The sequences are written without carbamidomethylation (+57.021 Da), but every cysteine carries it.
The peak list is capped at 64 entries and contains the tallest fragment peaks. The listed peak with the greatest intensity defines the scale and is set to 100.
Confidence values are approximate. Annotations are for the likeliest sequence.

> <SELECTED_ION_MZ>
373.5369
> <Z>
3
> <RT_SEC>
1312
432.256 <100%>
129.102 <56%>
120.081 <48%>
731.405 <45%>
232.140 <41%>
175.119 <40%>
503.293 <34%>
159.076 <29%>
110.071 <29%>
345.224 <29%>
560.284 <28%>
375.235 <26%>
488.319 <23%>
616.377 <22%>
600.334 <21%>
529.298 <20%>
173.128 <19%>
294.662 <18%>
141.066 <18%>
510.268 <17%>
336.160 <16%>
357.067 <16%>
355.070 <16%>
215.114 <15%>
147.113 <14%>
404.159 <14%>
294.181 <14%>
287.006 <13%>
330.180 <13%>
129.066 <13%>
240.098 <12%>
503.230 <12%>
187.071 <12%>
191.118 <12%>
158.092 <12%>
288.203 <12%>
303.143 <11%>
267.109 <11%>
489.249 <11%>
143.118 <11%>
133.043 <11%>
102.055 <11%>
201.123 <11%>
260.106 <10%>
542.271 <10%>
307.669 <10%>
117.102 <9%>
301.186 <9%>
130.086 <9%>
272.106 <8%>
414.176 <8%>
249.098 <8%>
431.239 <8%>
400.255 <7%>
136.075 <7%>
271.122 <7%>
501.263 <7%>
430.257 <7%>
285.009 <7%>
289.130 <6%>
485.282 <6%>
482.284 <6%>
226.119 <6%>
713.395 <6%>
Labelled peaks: y4 (432.256), y7 (731.405), y2 (232.140), y1 (175.119), y5 (503.293), y3 (345.224), y6 (616.377), y9++ (510.268), y2-NH3 (215.114), internal-CKD (404.159), b4 (503.230), y1-NH3 (158.092), immonium C(cam) (133.043), b2 (260.106), y9-H2O++ (501.263), y8++ (430.257), y5-H2O (485.282), y7-H2O (713.395)
Hits:
#1 VCKDLASLGR, probability 99%
Modified residues: only the fixed ones; Theoretical neutral mass: 1117.5914 Da; Cleavages seen: 9 of 9; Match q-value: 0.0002; Protein match: Vitamin D-binding protein (GC, Q3MHN5); Residues: 28-37; Species: Bos taurus; Order taken from the database: none

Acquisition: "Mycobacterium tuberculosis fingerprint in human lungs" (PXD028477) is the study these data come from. The study covers Homo sapiens and Mycobacterium tuberculosis H37Rv. EBC lyophilised; 35 µg protein in 5% SDS, TCEP/chloroacetamide, S-Trap trypsin digestion; nanoLC C18 50 cm, 60 min gradient, Q Exactive HF-X DDA top12 HCD; Mascot search against human and M. tuberculosis H37Rv. Recorded for this sample: material: exhaled breath condensate; extract: total protein, trypsin digest. The protein sample was treated with trypsin for digestion. Instrument used: Q Exactive HF-X.